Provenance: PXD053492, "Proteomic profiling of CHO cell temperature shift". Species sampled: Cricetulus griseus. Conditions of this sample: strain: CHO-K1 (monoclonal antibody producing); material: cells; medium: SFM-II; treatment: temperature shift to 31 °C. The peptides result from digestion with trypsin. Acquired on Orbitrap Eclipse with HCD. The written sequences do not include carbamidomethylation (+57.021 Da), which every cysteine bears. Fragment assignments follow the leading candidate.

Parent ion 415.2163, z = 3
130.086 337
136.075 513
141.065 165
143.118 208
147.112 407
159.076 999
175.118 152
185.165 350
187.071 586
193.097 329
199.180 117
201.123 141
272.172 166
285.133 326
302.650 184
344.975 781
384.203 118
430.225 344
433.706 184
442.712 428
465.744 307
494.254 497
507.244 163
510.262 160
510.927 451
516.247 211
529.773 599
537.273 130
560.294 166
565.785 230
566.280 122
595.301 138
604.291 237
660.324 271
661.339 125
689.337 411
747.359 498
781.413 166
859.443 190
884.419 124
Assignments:
* 130.086 = y1-NH3
* 147.112 = y1
* 185.165 = a2
* 384.203 = int(VFH)
* 433.706 = y9-H2O^2
* 442.712 = y9^2
* 507.244 = y10-H2O^2
* 516.247 = y10^2
* 565.785 = y11^2
* 660.324 = y7
* 747.359 = y8
* 884.419 = y9
What it could be:
1. IVFHSGPTNSGK (very high)
Monoisotopic mass: 1242.6357 Da
Precursor error: -6.9 ppm
Intensity explained: 28%
Bonds covered: 6 of 11
Taxon: Cricetulus griseus
Observed mass: 1242.627 Da
Order not fixed by the main ion series: G6-G11